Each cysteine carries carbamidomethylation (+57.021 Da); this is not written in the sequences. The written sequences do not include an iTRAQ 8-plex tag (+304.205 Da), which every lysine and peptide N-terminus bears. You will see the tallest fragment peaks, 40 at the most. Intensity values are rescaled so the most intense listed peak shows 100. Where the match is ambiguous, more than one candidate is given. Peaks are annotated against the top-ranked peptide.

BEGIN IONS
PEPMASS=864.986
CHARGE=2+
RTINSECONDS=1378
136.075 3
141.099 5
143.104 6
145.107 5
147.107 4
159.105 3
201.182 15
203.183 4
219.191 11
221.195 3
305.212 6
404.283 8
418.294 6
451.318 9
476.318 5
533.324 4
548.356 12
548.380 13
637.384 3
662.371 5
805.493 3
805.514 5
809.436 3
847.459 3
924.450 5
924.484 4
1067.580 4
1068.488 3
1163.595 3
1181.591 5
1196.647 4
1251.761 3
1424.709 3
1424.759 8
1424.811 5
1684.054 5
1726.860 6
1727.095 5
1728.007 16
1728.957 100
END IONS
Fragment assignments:
- 305.212: cleaved tag
- 404.283: b1
- 451.318: y1
- 533.324: b2
- 548.380: y2
- 662.371: b3
- 805.514: y5
- 809.436: b4
- 924.450: b5
- 1163.595: b8-H2O
- 1181.591: b8
- 1196.647: y8
- 1728.957: precursor
Proposed sequence: VEEFDGSLPK [99%]
PTMs: only the fixed ones | Formula: C64[13C]14H125N17[15N]2O24 | Matched intensity: 52% | Precursor neutral mass: 1727.957 Da | Order taken from the database: G6-L8

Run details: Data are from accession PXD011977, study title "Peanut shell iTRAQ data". The sample derives from Arachis hypogaea. Experimental condition: run type: fraction series; material: shell; extract: high-pH reversed-phase peptide fraction; itraq channels: mixed treatment conditions. Proteolysis was carried out with trypsin. Instrument = TripleTOF 5600.